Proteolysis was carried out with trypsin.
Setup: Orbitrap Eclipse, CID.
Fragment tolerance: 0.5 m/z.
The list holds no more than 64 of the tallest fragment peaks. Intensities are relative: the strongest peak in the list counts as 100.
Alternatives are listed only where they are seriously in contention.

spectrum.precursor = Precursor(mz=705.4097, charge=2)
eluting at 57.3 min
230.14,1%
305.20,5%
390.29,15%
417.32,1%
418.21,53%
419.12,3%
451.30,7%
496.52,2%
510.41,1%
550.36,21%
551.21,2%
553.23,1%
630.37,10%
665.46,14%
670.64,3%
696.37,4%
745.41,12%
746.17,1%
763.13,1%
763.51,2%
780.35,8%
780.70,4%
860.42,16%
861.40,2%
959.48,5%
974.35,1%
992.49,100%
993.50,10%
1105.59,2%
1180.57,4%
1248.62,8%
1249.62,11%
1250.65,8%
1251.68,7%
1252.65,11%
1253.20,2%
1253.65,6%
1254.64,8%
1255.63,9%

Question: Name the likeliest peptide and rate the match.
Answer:
  (tmtpro)-IPDDDVK(tmtpro) (99%)

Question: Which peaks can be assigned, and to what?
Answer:
mz,ion
451.30,y1
550.36,y2
665.46,y3
780.35,y4
992.49,y6
418.21,b1
630.37,b3
745.41,b4
860.42,b5
959.48,b6
390.29,a1
696.37,p-H2O++
419.12,b1 iso1
551.21,y2 iso1
861.40,b5 iso1
993.50,y6 iso1

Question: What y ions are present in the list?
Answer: y1, y2, y3, y4 and y6.

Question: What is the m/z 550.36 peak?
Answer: m/z 550.36: y2, the last 2 residues (VK), charge 1+.

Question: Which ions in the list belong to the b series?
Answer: b1, b3, b4, b5 and b6.